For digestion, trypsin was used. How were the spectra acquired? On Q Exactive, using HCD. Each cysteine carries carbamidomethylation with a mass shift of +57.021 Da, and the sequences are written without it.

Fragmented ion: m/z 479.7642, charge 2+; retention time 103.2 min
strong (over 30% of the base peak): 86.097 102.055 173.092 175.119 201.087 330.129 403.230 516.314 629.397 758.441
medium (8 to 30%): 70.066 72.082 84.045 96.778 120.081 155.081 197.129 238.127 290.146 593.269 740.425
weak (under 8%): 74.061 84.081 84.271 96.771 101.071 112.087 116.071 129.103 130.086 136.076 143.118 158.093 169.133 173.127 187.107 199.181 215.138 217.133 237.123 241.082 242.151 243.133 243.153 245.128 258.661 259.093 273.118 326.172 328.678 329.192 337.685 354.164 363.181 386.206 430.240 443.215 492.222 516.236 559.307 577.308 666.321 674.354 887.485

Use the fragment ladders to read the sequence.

Charge 2+ and m/z 479.7642 put the neutral mass of the precursor at 957.514 Da.

y ions, from the C-terminus, starting at water plus a proton (19.018):
y1 175.119: +156.101 = R
y2 290.146: +115.027 = D
y3 403.230: +113.084 = L/I
y4 516.314: +113.084 = L/I
y5 629.397: +113.083 = L/I
y6 758.441: +129.044 = E
y7 887.485: +129.044 = E
Mass difference, last y ion to MH+: 71.04 = A

The b ions, taken from the N-terminus, build up from a proton (1.007):
b2 201.087: +200.080 = perhaps A + E (order unknown)
b3 330.129: +129.042 = E
b4 443.215: +113.086 = L/I

Answer: the peptide is AEELLIDR, with calculated mass 957.513 Da. The steps do not tell L from I, so the letters chosen there are not shown by the ladders.

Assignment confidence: 99%
Peak labels: 84.045 (imm. E-H2O), 86.097 (imm. L/I), 102.055 (imm. E), 112.087 (imm. R-NH3), 158.093 (y1-NH3), 173.092 (a2), 175.119 (y1), 201.087 (b2), 215.138 (int EL-CO), 241.082 (int EE-H2O), 243.133 (int EL), 258.661 (y4++), 259.093 (int EE), 273.118 (y2-NH3), 290.146 (y2), 330.129 (b3), 386.206 (y3-NH3), 403.230 (y3), 443.215 (b4), 516.314 (y4), 629.397 (y5), 740.425 (y6-H2O), 758.441 (y6), 887.485 (y7)